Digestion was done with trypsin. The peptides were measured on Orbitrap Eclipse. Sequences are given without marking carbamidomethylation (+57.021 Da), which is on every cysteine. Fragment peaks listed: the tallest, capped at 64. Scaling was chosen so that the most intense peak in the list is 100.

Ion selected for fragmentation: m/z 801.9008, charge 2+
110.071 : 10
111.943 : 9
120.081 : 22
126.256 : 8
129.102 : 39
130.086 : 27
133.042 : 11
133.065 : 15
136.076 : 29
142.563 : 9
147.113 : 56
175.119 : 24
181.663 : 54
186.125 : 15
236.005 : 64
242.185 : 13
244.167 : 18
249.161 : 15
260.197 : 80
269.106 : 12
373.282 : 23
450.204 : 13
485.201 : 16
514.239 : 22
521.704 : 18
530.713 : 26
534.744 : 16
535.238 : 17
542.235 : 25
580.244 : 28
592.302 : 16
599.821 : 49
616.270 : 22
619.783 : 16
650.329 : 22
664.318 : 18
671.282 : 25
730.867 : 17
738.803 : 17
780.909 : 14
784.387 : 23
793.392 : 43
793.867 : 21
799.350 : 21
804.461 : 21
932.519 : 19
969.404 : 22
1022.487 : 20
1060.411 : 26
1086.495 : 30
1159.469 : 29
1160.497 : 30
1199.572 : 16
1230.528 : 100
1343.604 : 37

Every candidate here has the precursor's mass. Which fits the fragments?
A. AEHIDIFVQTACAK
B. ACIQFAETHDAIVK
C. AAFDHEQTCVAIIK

C fits best. Matches (b and y ions) = 1 for A, 1 for B and 16 for C.

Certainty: 99%
Marked peaks: {"147.113": "y1", "260.197": "y2", "373.282": "y3", "804.461": "y7", "932.519": "y8", "599.821": "y10++", "730.867": "y12++", "542.235": "b5", "671.282": "b6", "799.350": "b7", "1060.411": "b9", "530.713": "b9++", "1159.469": "b10", "580.244": "b10++", "1230.528": "b11", "1343.604": "b12", "129.102": "y1-H2O", "130.086": "y1-NH3", "242.185": "y2-H2O", "521.704": "b9-H2O++", "514.239": "a5", "793.392": "parent-NH3++", "110.071": "Imm-H", "120.081": "Imm-F", "133.042": "Imm-C(cam)"}